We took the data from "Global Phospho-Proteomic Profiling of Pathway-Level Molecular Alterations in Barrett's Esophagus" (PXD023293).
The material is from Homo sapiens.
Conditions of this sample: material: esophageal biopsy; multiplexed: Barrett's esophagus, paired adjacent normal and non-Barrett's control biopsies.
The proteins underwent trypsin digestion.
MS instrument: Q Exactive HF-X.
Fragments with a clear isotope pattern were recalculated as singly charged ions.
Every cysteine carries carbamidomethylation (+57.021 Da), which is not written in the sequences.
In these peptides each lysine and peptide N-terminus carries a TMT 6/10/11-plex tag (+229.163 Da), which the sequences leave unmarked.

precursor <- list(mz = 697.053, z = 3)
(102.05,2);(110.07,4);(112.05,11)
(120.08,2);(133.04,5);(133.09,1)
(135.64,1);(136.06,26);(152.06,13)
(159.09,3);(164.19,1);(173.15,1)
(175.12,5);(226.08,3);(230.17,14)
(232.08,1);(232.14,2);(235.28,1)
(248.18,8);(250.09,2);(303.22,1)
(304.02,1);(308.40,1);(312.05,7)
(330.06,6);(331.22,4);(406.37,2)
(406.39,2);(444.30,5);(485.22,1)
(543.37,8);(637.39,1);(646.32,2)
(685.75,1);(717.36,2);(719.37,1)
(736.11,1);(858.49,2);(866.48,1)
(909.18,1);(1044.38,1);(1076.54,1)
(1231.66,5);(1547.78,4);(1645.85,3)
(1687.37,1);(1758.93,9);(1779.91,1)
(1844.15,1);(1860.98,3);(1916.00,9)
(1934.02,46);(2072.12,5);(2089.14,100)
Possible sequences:
1) TIVWEGKNENEVGR [very likely]
Modifications: only the fixed ones
Calculated mass: 2088.1369 Da
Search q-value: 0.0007
Source protein: GDP-mannose 4,6 dehydratase (GMDS, O60547)
Position in protein: 295-308
Organism: Homo sapiens
Order taken from the database: W4-E5, G6-E11
Fragment ions:
2089.14 → parent
230.17 → tag ion
1758.93 → b11
543.37 → b3
1231.66 → y9
175.12 → y1
444.30 → b2
331.22 → b1
1645.85 → y12
159.09 → imm W
232.14 → y2
858.49 → b5
102.05 → imm E
303.22 → a1